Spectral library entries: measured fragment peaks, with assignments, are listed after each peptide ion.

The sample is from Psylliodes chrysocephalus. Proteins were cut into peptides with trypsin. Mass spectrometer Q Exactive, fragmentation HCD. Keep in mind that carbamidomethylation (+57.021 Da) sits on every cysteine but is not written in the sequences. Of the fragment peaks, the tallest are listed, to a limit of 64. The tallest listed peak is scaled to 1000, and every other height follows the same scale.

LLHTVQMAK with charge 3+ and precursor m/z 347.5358
84.0285; 14
84.0448; 33 [immonium Q-NH3]
84.0813; 163 [immonium K-NH3]
86.0969; 1000 [immonium L/I]
86.1018; 17
101.0711; 31 [immonium Q]
102.0553; 40
104.0530; 38 [immonium M]
110.0717; 190 [immonium H]
120.0809; 116
129.1023; 194 [y1-H2O]
130.0864; 90 [y1-NH3]
136.0754; 37
147.1128; 155 [y1]
159.0911; 14
166.0607; 34
173.1281; 46
175.1185; 25
197.1274; 26
199.1806; 181 [a2]
201.1230; 14 [y2-NH3]
204.1346; 23
215.1389; 160
215.6477; 14
218.1509; 47 [y2]
223.1548; 40 [int. LH-CO]
227.1752; 32 [b2]
234.1222; 26
234.1454; 15
243.1342; 106
244.1651; 40
251.1498; 109 [int. LH]
261.1558; 119
268.6814; 51
285.6350; 162
310.1123; 27
334.1865; 14
341.2180; 46
342.1775; 87
349.1886; 41 [y3]
362.1797; 33
363.1976; 30
379.1993; 28
380.1932; 24
397.6926; 154
398.7049; 46 [y7-H2O++]
406.6985; 59
407.7148; 57 [y7++]
417.2429; 14
433.2037; 146
455.2489; 34 [y8-H2O++]
455.7478; 45 [y8-NH3++]
460.2233; 30 [y4-NH3]
463.2405; 56
463.7407; 60
464.2503; 57 [y8++]
465.2764; 15 [b4]
477.2492; 15 [y4]
534.2264; 14
570.2625; 111
660.3278; 13 [y6-NH3]
677.3712; 44 [y6]
683.3487; 57
684.3398; 13
Confidence: confident, 99%

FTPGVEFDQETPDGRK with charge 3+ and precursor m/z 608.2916
129.1023; 151 [y1-H2O]
155.0814; 258
159.0921; 115
175.1193; 80
176.1070; 765
184.0717; 82
186.0912; 116
212.0664; 109
213.0872; 85
221.1285; 762 [a2]
224.1036; 106
229.0933; 501
231.0951; 119
242.1125; 126
249.1236; 373 [b2]
254.1500; 173 [int. PGV]
286.6610; 314 [y5++]
325.1500; 84
335.2116; 189
337.1852; 179 [y6++]
342.1769; 206
360.2352; 378 [y3]
363.2084; 100
383.1924; 313 [int. PGVE]
390.2114; 181
444.2217; 128
464.7453; 145
487.2531; 82
491.2585; 249
519.5855; 131
519.7484; 113
519.9149; 148
525.5863; 552 [y14+++]
530.2561; 111
544.2730; 319
572.3151; 851 [y5]
591.2960; 113
645.2877; 286 [int. PGVEFD]
657.3572; 164
661.3064; 139 [y11++]
673.3621; 292 [y6]
677.3360; 225
678.3389; 442
710.8381; 92 [y12++]
739.3517; 260 [y13++]
773.3406; 101
778.8720; 111 [y14-H2O++]
787.8763; 1000 [y14++]
802.4054; 161 [y7]
804.4259; 237
824.4105; 110
825.4066; 363
826.4105; 484
875.4625; 450
902.3868; 158
928.4871; 110
930.4675; 130 [y8]
954.4517; 85
955.4554; 200
988.5455; 103
1045.4845; 106 [y9]
1056.4951; 128
1192.5592; 123 [y10]
1321.5966; 81 [y11]
Confidence: confident, 99%